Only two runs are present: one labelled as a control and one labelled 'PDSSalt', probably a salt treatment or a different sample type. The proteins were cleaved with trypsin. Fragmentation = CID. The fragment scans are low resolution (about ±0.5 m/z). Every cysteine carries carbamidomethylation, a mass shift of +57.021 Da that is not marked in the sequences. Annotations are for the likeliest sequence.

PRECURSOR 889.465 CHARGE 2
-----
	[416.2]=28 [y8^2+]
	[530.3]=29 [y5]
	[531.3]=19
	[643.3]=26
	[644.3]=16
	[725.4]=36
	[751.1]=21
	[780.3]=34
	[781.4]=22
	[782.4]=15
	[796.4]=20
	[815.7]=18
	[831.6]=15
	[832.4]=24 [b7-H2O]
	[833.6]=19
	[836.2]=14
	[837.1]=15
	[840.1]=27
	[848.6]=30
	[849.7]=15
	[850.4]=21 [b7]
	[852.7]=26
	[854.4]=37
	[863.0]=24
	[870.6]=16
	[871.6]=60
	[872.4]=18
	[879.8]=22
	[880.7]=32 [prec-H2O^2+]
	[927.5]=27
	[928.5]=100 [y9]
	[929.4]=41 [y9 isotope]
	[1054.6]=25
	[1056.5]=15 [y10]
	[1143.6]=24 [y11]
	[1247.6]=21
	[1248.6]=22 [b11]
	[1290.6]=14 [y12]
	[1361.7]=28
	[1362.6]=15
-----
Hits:
* CTLLFSQPTTVAANVR	0.90
Formula: C77H128N22O24S | Calculated mass: 1776.9193 Da | Residues the ladder does not order: C1-L4, T9-V11, A12-R16